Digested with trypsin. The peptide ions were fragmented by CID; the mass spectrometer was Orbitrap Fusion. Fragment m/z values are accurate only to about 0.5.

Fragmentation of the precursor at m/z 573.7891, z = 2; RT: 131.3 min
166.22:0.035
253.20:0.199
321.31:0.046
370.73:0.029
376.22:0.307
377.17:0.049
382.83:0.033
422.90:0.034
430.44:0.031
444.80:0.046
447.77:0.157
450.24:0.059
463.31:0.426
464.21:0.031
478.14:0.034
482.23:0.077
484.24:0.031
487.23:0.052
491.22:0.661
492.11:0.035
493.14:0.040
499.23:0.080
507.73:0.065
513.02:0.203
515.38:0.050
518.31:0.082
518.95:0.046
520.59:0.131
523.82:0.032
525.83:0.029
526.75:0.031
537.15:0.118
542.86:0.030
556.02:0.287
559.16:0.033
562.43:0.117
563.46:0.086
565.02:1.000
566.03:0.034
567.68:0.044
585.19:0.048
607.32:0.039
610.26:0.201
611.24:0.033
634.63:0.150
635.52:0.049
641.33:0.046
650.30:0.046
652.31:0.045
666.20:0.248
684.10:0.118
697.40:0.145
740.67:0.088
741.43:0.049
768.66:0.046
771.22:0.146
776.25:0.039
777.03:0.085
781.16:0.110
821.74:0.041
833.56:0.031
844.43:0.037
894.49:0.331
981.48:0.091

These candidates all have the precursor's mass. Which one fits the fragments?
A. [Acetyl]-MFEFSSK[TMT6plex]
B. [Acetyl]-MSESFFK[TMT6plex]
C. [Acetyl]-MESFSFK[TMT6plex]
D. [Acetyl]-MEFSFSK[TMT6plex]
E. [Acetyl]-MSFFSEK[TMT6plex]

The answer is D.

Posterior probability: 99%
Fragment assignments:
376.22  y1+ +K[TMT6plex]
463.31  y2+ +S
610.26  y3+ +F
697.40  y4+ +S
844.43  y5+ +F
487.23  y6++ +E
450.24  b3+ +[Acetyl]-MEF
537.15  b4+ +S
684.10  b5+ +F
771.22  b6+ +S
666.20  b5-H2O+
565.02  precursor-H2O++
377.17  y1+ isotope
464.21  y2+ isotope
611.24  y3+ isotope